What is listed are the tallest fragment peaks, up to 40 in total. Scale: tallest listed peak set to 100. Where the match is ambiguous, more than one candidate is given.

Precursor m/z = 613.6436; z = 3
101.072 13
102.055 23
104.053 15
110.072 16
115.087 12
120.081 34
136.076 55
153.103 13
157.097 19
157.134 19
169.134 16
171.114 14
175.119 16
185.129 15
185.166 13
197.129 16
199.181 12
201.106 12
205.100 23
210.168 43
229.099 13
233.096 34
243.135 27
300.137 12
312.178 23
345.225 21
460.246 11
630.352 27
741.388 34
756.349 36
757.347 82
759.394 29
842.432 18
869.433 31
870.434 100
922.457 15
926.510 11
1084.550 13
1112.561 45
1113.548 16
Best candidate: TMMIAQQLYEGIDLGR - 0.99
Modifications: none | Chemical formula: C79H131N21O25S2 | Theoretical neutral mass: 1837.9066 Da | Backbone bonds with an ion: 8 of 15 | Protein match: DNA topoisomerase 1 (topA, P39814) | Location: 274-289 | Organism: Bacillus subtilis | Order not shown by the fragments: M3-L8, G11-I12, L14-G15
Peak identities:
m/z 101.072: immonium Q
m/z 102.055: immonium E
m/z 104.053: immonium M
m/z 136.076: immonium Y
m/z 175.119: y1
m/z 205.100: a2
m/z 233.096: b2
m/z 345.225: y3
m/z 460.246: y4
m/z 630.352: y6
m/z 741.388: y7-H2O
m/z 759.394: y7
m/z 869.433: y15^2+
m/z 922.457: y8

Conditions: The sample was obtained from Bacillus subtilis subsp. subtilis str. 168. Recorded for this sample: strain: 168. Digest: trypsin. The data come from Q Exactive.